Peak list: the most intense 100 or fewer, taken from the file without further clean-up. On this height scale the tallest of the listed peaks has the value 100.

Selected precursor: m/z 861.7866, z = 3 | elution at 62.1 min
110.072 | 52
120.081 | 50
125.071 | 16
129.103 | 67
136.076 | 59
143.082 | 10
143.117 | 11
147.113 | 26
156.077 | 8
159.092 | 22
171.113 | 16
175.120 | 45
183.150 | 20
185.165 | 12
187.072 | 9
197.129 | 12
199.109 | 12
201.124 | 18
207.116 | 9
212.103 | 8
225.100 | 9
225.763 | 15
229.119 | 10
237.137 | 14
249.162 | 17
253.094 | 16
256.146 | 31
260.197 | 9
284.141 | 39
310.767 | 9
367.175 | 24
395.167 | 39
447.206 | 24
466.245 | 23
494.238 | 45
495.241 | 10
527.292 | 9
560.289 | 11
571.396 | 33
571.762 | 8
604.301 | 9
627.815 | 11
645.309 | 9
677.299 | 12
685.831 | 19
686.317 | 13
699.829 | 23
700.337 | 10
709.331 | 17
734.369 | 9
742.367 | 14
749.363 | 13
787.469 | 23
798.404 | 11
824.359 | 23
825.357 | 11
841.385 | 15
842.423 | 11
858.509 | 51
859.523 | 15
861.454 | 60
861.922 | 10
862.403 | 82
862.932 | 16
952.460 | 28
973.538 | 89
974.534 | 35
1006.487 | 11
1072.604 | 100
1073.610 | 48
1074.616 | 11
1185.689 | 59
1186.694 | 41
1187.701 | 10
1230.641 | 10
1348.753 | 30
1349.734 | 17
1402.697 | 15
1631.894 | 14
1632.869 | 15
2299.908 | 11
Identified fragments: 110.072: immonium H; 125.071: b2-H2O; 136.076: immonium Y; 143.082: b2; 143.117: int LG-CO; 159.092: immonium W; 171.113: int LG; 175.120: y1; 187.072: int AD; 201.124: int DL-CO; 225.100: int DH-CO; 229.119: int DL; 237.137: int HV; 253.094: int DH; 256.146: int PW-CO; 284.141: int PW; 367.175: a4; 395.167: b4; 447.206: int PWY; 466.245: a5; 494.238: b5; 495.241: b5 isotope; 560.289: int PWYI; 571.396: y5; 699.829: b12^2; 700.337: b12^2 isotope; 709.331: b7; 787.469: y7; 824.359: b8; 825.357: b8 isotope; 858.509: y8; 952.460: b9; 973.538: y9; 974.534: y9 isotope; 1072.604: y10; 1073.610: y10 isotope; 1074.616: y10 2nd isotope; 1185.689: y11; 1186.694: y11 isotope; 1187.701: y11 2nd isotope; 1348.753: y12; 1631.894: y14
Peptide call: AADHVNTDKPWYIVDATDLILGR [good, 90%]
Mods: none
Elemental formula: C116H179N31O36
Error: +9.7 ppm
Cleavages seen: 14 of 22
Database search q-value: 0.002
Observed mass: 2582.338 Da
Residues the ladder does not order: D3-H4, N6-T7, P10-W11, T17-D18, L19-G22

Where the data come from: Proteins were digested with trypsin. Fragmentation by HCD.